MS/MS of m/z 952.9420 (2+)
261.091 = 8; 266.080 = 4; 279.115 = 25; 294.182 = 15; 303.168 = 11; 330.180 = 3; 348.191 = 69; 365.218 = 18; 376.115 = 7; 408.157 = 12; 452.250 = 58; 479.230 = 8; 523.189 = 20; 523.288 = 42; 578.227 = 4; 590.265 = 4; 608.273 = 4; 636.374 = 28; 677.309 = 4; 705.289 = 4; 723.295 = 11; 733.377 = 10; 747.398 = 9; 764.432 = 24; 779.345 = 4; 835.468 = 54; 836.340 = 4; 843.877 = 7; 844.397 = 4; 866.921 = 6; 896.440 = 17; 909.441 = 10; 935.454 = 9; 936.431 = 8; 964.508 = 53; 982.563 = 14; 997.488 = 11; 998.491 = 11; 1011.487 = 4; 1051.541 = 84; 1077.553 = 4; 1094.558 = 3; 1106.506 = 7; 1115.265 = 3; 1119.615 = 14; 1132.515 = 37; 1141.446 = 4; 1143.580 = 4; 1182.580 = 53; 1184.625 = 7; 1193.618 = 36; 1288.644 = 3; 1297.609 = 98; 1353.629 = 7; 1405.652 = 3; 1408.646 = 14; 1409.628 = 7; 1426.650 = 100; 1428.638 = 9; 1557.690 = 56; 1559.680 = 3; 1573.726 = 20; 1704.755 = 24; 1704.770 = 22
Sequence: TVFMEDMSEAQLASAFK [high]
Formula: C83H129N19O28S2
Monoisotopic mass: 1903.8696 Da
Mass error: -0.1 ppm
Matched intensity: 73%
Bonds covered: 14 of 16
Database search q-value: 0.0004
Protein's organism: Nematostella vectensis
Measured neutral mass: 1903.869 Da
Residues whose order the peaks leave open: T1-V2, F16-K17
Ion assignments: internal-ME at 261.09; internal-FM at 279.12; y2 at 294.18; b3-H2O at 330.18; b3 at 348.19; y3 at 365.22; internal-MED at 376.12; internal-FME at 408.16; y4 at 452.25; b4 at 479.23; y5 at 523.29; b5-H2O at 590.27; b5 at 608.27; y6 at 636.37; b6-H2O at 705.29; b6 at 723.30; y7-NH3 at 747.40; y7 at 764.43; y14 2+ at 779.35; y8 at 835.47; b7-H2O at 836.34; y15-H2O 2+ at 843.88; y9 at 964.51; y10 at 1051.54; b10 at 1141.45; y11 at 1182.58; y12 at 1297.61; y13-H2O at 1408.65; y13-NH3 at 1409.63; y13 at 1426.65; y14 at 1557.69; y15 at 1704.76

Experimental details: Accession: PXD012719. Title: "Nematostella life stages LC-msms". Material from Nematostella vectensis was analysed. Digestion: trypsin. What were the spectra measured on? Q Exactive. These are deconvoluted peaks, so an ion of higher charge, the precursor included, can appear at its 1+ m/z.